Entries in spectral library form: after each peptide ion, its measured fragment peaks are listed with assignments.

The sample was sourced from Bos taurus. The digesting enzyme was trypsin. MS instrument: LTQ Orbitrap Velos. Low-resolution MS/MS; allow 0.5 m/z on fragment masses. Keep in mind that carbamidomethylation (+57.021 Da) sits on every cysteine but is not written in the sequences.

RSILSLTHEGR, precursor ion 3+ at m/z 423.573
157.2 ... 100 y1-H2O
185.1 ... 104
232.1 ... 364 y2
249.7 ... 909 y4^2+
291.3 ... 115
300.2 ... 610 y5^2+
301.0 ... 128
357.3 ... 206 b3
361.3 ... 547 y3
362.4 ... 103 y3 iso1
363.6 ... 126
386.5 ... 242 b7^2+
391.4 ... 129
393.5 ... 137
400.1 ... 104
432.0 ... 107
446.0 ... 165 b8-H2O^2+
455.0 ... 163 b8^2+
470.4 ... 179 b4
488.4 ... 134
498.2 ... 999 y4
499.3 ... 227 y4 iso1
511.6 ... 114
519.5 ... 310 b9^2+
524.0 ... 112
533.1 ... 300
533.9 ... 156
535.0 ... 115
539.4 ... 264
540.3 ... 137
542.1 ... 962
542.9 ... 556
557.3 ... 449 b5 or y10^2+
558.4 ... 109
577.7 ... 181
599.3 ... 711 y5
600.4 ... 174 y5 iso1
670.5 ... 218 b6
753.6 ... 127
771.6 ... 207 b7
Confidence in the match: 0.99